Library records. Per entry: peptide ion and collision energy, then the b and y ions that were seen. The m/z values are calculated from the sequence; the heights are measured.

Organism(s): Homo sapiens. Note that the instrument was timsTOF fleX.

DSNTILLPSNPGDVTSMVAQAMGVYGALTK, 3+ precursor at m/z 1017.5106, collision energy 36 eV
361.2445 <42>[y3]  432.2816 <39>[y4]  489.3031 <30>[y5]
531.2409 <56>[b5]  605.3184 <56>[y12++]  644.3250 <44>[b6]
652.3665 <60>[y6]  757.4091 <61>[b7]  808.4564 <65>[y8]
921.4604 <35>[y18++]  939.4968 <52>[y9]  998.4976 <56>[y20++]
1010.5339 <100>[y10]  1055.5367 <27>[b10]  1138.5925 <41>[y11]
1147.5614 <47>[y23++]  1204.1034 <49>[y24++]  1209.6110 <45>[b12]
1308.6980 <30>[y13]

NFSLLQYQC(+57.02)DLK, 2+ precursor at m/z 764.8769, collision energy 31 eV
262.1186 <52>[b2]  349.1506 <62>[b3]  375.2238 <41>[y3]
462.2347 <50>[b4]  535.2545 <54>[y4]  575.3188 <63>[b5]
663.3130 <51>[y5]  703.3774 <39>[b6]  826.3763 <55>[y6]
866.4407 <60>[b7]  954.4349 <100>[y7]  994.4993 <30>[b8]
1067.5190 <24>[y8]  1154.5299 <28>[b9]  1180.6030 <38>[y9]
1267.6351 <26>[y10]  1269.5569 <14>[b10]

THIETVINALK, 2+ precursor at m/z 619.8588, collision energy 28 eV
239.1139 <44>[b2]  352.1979 <65>[b3]  481.2405 <65>[b4]
558.3610 <58>[y5]  582.2882 <54>[b5]  657.4294 <55>[y6]
681.3566 <42>[b6]  758.4771 <96>[y7]  794.4407 <33>[b7]
887.5197 <48>[y8]  908.4836 <24>[b8]  979.5208 <64>[b9]
1000.6037 <100>[y9]  1092.6047 <42>[b10]

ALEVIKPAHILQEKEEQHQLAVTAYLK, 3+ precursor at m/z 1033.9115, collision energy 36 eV
413.2395 <50>[b4]  494.2973 <51>[y4]  526.3235 <83>[b5]
595.3450 <82>[y5]  1287.7056 <100>[y22++]

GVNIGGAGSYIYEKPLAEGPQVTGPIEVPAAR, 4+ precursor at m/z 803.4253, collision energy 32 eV
271.1401 <53>[b3]  384.2242 <29>[b4]  414.2459 <30>[y4]
426.7505 <63>[y8++]  441.2456 <21>[b5]  455.2613 <62>[y9++]
498.2671 <17>[b6]  505.7851 <35>[y10++]  513.3143 <29>[y5]
569.3042 <33>[b7]  626.3256 <9>[b8]  642.3569 <29>[y6]
667.8750 <26>[y13++]  696.3857 <31>[y14++]  705.3566 <34>[b14++]
713.3577 <31>[b9]  755.4410 <18>[y7]  760.9070 <22>[y15++]
796.4255 <17>[y16++]  852.4938 <61>[y8]  876.4210 <21>[b10]
901.4940 <30>[y18++]  909.5153 <100>[y9]  910.4649 <39>[b18++]
938.9756 <18>[b19++]  989.5051 <4>[b11]  1010.5629 <18>[y10]
1051.5312 <41>[b21++]  1101.0656 <34>[b22++]  1109.6313 <18>[y11]
1111.5944 <30>[y21++]  1151.5894 <30>[b23++]  1152.5684 <24>[b12]
1180.1001 <27>[b24++]  1281.6110 <26>[b13]  1293.1841 <21>[y24++]
1619.8428 <17>[b16]